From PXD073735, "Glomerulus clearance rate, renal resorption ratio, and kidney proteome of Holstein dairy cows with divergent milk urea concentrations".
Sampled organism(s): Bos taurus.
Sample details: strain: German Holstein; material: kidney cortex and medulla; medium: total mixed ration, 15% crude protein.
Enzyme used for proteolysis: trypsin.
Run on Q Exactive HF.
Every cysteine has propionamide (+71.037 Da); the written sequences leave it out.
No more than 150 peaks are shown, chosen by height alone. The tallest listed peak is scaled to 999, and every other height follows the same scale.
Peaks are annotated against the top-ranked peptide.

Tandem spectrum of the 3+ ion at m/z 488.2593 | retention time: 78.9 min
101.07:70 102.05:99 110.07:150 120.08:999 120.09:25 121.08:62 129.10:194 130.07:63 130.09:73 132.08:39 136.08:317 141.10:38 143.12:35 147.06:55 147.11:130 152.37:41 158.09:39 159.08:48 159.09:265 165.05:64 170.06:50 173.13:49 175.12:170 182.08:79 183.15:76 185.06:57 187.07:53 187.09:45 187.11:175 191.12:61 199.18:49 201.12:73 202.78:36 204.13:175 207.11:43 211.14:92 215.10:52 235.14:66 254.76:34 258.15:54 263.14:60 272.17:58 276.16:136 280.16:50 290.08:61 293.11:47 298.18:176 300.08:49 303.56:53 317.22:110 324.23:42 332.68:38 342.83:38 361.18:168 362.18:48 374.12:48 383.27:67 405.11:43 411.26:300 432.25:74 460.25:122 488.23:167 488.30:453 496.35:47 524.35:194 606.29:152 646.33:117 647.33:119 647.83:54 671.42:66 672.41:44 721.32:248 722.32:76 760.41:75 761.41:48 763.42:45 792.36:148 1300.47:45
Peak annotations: y(1) = 147.11, y(2) = 204.13, y(3) = 317.22, y(4) = 432.25, y(5) = 606.29, y(6) = 721.32, y(7) = 792.36, b(3) = 298.18, b(4) = 411.26, b(5) = 524.35, b(6) = 671.42, y(1)-H2O = 129.10, y(1)-NH3 = 130.09, y(2)-NH3 = 187.11, b(3)-H2O = 280.16, a(4) = 383.27, internal AD-CO = 159.08, internal PL-CO = 183.15, internal AD = 187.07, internal PL = 211.14, internal DC = 290.08, internal PLL = 324.23, internal DCD = 405.11, F immonium = 120.08, F immonium isotope = 121.08, y(6) isotope = 722.32
Peptide matches:
  SPLLIFADCDLGK	0.99
Mods: only the fixed ones
Calculated monoisotopic mass: 1461.7538 Da
Intensity explained: 47%
Bonds covered: 10 of 12
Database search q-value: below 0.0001
From protein: 10-formyltetrahydrofolate dehydrogenase (ALDH1L1, E1BMG9)
Residues: 678-690
Stretches of unproven order: S1-L3